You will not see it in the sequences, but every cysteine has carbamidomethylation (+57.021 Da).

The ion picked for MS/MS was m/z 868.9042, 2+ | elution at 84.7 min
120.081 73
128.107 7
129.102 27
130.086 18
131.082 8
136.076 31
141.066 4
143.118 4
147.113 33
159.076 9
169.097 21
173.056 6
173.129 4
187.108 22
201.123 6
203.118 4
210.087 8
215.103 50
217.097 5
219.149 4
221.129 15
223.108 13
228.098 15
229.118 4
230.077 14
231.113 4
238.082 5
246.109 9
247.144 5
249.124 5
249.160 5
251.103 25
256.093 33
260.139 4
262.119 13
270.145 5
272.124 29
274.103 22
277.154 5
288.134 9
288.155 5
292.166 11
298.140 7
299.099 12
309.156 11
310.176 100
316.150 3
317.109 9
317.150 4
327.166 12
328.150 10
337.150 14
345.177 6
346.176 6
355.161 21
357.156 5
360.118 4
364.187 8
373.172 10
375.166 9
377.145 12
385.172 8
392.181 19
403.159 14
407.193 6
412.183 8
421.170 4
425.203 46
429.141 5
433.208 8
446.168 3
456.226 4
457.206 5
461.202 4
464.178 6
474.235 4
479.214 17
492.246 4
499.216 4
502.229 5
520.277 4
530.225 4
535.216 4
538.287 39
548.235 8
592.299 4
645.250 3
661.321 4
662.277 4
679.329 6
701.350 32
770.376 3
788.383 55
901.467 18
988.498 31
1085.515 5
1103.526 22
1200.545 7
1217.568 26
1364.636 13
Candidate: VDGTFNDSLSYLDYK
Confidence: very high, 99%
Modified residues: none; Elemental formula: C78H113N17O28; Calculated monoisotopic mass: 1735.7941 Da; Residues whose order the peaks leave open: V1-D2
Explained peaks: 120.081 immonium F, 129.102 y1-H2O, 130.086 y1-NH3, 131.082 int GT-CO, 136.076 immonium Y, 141.066 int GT-H2O, 147.113 y1, 159.076 int GT, 173.056 int DG, 173.129 int SL-CO, 187.108 a2, 201.123 int SL, 215.103 b2, 221.129 int TF-CO, 223.108 int SY-CO, 229.118 int LD, 230.077 int ND, 231.113 int TF-H2O, 249.124 int TF, 249.160 int YL-CO, 251.103 int SY, 256.093 int DGT-H2O, 262.119 int FN, 270.145 int SLS-H2O, 272.124 b3, 274.103 int DGT, 277.154 int YL, 288.155 int SLS, 292.166 y2-H2O, 298.140 int DSL-H2O, 299.099 int NDS-H2O, 310.176 y2, 316.150 int DSL, 317.109 int NDS, 345.177 a4, 346.176 int LSY-H2O, 355.161 b4-H2O, 364.187 int LSY, 373.172 b4, 377.145 int FND, 392.181 int YLD, 407.193 y3-H2O, 421.170 int DGTF, 425.203 y3, 464.178 int FNDS, 479.214 int SYLD, 502.229 b5-H2O, 520.277 y4-H2O, 538.287 y4, 701.350 y5, 770.376 y6-H2O, 788.383 y6, 901.467 y7, 988.498 y8, 1085.515 y9-H2O, 1103.526 y9, 1200.545 y10-NH3, 1217.568 y10, 1364.636 y11

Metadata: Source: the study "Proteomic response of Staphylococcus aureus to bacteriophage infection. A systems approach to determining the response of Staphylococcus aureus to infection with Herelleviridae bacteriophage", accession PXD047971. Sample: Staphylococcus aureus. Cells were lysed with lysostaphin and deoxycholate, reduced with TCEP, alkylated with chloroacetamide, precipitated with chloroform-methanol, digested with trypsin and desalted on C18. Analysis was by nanoLC reversed-phase C18 on a Q Exactive HF-X with nano-ESI. The sample: strain: SA191REV (sequence type 239); material: cells; medium: LB. Protease for the digest: trypsin.